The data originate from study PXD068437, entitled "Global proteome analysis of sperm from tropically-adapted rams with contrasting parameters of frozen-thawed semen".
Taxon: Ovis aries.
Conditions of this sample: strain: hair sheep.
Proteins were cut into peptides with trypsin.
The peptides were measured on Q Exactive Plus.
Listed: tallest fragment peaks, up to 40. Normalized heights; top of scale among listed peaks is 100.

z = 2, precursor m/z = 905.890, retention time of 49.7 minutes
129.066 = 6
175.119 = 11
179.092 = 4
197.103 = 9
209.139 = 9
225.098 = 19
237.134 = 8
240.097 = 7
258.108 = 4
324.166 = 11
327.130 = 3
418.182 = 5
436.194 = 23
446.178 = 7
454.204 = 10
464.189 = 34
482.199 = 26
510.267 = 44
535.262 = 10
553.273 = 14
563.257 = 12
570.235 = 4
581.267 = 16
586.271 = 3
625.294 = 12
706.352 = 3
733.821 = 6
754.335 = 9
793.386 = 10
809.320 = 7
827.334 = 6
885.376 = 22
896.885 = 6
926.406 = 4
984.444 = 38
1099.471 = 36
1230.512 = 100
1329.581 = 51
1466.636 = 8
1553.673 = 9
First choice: EQSHVMDVMEDSFTR - high
Formula: C74H115N21O28S2
Calculated mass: 1809.7662 Da
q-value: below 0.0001
Neutral mass: 1809.765 Da
Peak identities: 175.119 y1 | 197.103 SH-CO internal | 209.139 HV-CO internal | 225.098 SH internal | 237.134 HV internal | 240.097 b2-H2O | 258.108 b2 | 324.166 SHV internal | 327.130 b3-H2O | 454.204 a4 | 464.189 b4-H2O | 482.199 b4 | 510.267 y4 | 553.273 a5 | 563.257 b5-H2O | 581.267 b5 | 625.294 y5 | 733.821 y12^2 | 754.335 y6 | 809.320 b7-H2O | 827.334 b7 | 885.376 y7 | 896.885 p-H2O^2 | 926.406 b8 | 984.444 y8 | 1099.471 y9 | 1230.512 y10 | 1329.581 y11 | 1466.636 y12 | 1553.673 y13